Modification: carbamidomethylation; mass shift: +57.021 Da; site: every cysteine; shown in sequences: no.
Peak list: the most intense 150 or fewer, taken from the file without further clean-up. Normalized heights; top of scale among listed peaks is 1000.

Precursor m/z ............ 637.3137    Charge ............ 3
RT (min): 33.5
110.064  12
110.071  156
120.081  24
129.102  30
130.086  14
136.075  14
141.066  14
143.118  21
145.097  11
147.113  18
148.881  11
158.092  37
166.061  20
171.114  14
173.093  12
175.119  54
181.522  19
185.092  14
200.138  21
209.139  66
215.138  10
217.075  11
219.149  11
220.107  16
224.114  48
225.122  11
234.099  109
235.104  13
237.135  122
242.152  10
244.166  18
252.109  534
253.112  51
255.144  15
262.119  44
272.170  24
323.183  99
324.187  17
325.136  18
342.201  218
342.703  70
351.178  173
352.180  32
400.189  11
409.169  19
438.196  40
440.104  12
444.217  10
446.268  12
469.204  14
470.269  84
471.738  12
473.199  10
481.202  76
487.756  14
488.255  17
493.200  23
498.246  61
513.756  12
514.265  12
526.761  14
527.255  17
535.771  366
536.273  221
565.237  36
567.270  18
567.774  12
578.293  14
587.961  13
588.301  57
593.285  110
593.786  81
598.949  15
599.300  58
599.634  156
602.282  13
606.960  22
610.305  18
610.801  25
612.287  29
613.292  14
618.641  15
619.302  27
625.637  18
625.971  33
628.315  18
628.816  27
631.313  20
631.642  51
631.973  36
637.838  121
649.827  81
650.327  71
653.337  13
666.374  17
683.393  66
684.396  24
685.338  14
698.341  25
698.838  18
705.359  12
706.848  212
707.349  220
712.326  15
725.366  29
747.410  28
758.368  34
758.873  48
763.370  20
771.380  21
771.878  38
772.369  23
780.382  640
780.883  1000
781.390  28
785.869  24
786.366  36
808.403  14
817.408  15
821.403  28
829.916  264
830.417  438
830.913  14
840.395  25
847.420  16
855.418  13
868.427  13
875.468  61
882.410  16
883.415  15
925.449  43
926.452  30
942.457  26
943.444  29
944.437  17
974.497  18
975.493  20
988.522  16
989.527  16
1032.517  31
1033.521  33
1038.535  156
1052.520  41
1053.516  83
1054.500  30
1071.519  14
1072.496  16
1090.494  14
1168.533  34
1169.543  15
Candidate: GGHVFNIDGAGSDGRPTPR
Chance of being right: 0.99
Mods: none
Molecular formula: C80H124N28O27
Calculated monoisotopic mass: 1908.9191 Da
Error: +0.1 ppm
Organism: Pisum sativum
Neutral mass: 1908.919 Da
Identified fragments: 780.883 -> y15^2 M+1 | 780.382 -> y15^2 | 252.109 -> b3 | 830.417 -> y16^2 M+1 | 535.771 -> y11^2 | 829.916 -> y16^2 | 536.273 -> y11^2 M+1 | 707.349 -> y14^2 M+1 | 342.201 -> y6^2 | 706.848 -> y14^2 | 351.178 -> b4 | 110.071 -> immonium H | 237.135 -> int. HV | 593.285 -> y12^2 | 234.099 -> b3-H2O | 323.183 -> a4 | 470.269 -> y4 | 1053.516 -> y11-NH3 | 649.827 -> y13^2 | 593.786 -> y12^2 M+1 | 650.327 -> y13^2 M+1 | 342.703 -> y6^2 M+1 | 683.393 -> y6 | 209.139 -> int. HV-CO | 498.246 -> b5 | 599.300 -> y17^3 | 175.119 -> y1 | 631.642 -> parent-NH3^3 | 253.112 -> b3 M+1 | 224.114 -> a3 | 262.119 -> int. FN | 925.449 -> y9-NH3 | 1052.520 -> y11-H2O | 771.878 -> y15-H2O^2 M+1 | 158.092 -> y1-NH3 | 631.973 -> parent-NH3^3 M+1 | 1168.533 -> y12-NH3 | 352.180 -> b4 M+1 | 926.452 -> y9-NH3 M+1 | 725.366 -> b7 | 612.287 -> b6 | 821.403 -> y16-NH3^2 | 781.390 -> y15^2 M+2 | 840.395 -> b8 | 272.170 -> y2 | 120.081 -> immonium F | 684.396 -> y6 M+1 | 771.380 -> y15-H2O^2 | 631.313 -> parent-H2O^3 | 324.187 -> a4 M+1 | 527.255 -> y11-NH3^2 | 666.374 -> y6-NH3 | 255.144 -> y2-NH3 | 1169.543 -> y12-NH3 M+1 | 712.326 -> b15-NH3^2 | 830.913 -> y16^2 M+2 | 526.761 -> y11-H2O^2 | 613.292 -> b6 M+1 | 235.104 -> b3-H2O M+1 | 471.738 -> y9^2

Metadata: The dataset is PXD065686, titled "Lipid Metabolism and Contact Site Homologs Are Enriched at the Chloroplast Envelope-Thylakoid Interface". Species of origin: Lathyrus oleraceus. Conditions of this sample: material: chloroplast membrane fraction; extract: sucrose gradient membrane fraction, in-gel tryptic digest. The peptides come from proteins digested with trypsin. MS used: Orbitrap Eclipse.